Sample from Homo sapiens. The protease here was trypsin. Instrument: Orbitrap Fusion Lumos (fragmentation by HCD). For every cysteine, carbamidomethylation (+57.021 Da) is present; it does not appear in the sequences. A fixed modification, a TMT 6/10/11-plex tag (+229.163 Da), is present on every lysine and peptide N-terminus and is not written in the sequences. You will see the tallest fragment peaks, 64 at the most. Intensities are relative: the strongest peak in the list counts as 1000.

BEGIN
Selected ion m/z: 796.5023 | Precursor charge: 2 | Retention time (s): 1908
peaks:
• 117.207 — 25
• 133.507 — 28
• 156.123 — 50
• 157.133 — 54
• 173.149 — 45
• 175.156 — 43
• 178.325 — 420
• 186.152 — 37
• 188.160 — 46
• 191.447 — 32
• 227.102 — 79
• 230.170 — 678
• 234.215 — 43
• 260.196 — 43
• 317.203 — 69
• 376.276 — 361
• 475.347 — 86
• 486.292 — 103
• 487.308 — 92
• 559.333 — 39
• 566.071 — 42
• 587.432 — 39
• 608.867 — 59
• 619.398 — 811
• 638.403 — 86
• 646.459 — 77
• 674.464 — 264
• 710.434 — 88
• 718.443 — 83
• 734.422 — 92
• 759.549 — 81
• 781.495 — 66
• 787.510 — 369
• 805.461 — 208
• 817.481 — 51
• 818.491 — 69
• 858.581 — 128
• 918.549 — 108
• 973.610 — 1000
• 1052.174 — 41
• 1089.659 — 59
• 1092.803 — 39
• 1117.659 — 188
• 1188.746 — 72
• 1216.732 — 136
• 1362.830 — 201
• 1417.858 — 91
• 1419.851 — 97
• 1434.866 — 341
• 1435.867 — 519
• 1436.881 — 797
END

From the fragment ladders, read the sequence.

The 2+ precursor at m/z 796.5023 corresponds to a neutral mass of 1590.990 Da.

The y series goes from the C-terminus, and its starting value is water plus a proton (19.018):
y1 376.276: +357.258 = K(+229.16)
y2 475.347: +99.071 = V
y4 619.398: +144.051 = possibly G + S (order not shown)
y5 734.422: +115.024 = D
y6 805.461: +71.039 = A
y7 918.549: +113.088 = L/I
Delta mass, final y ion to intact peptide (MH+): 673.45 = possibly K(+229.16) + S, after taking off the terminal +229.16 (order not shown)

b series, N-terminal residue first, counted from a proton (1.007):
b1 317.203: +316.196 = S with the terminal +229.16
b2 674.464: +357.261 = K(+229.16)
b4 858.581: +184.117 = possibly A + L/I (order not shown)
b5 973.610: +115.029 = D
b7 1117.659: +144.049 = possibly G + S (order not shown)
b8 1216.732: +99.073 = V
Delta (MH+ - H2O - last b): 357.25 = K(+229.16)

The steps fix SKLAD(144.049 Da)VK, where a mass stands for residues that they leave open. L = Leu or Ile.

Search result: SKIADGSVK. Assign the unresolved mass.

GS weighs 144.053, for the gap of 144.049.
Total: 1590.991 Da calculated, 1590.990 Da from the precursor.

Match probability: 99%
Fragment ions: 376.276: y1+ +K; 475.347: y2+ +V; 619.398: y4+ +GS; 734.422: y5+ +D; 805.461: y6+ +A; 918.549: y7+ +I; 638.403: y8++ +K; 317.203: b1+ +S; 674.464: b2+ +K; 858.581: b4+ +IA; 973.610: b5+ +D; 487.308: b5++; 1117.659: b7+ +GS; 559.333: b7++; 1216.732: b8+ +V; 608.867: b8++; 646.459: a2+; 759.549: a3+; 230.170: whole tag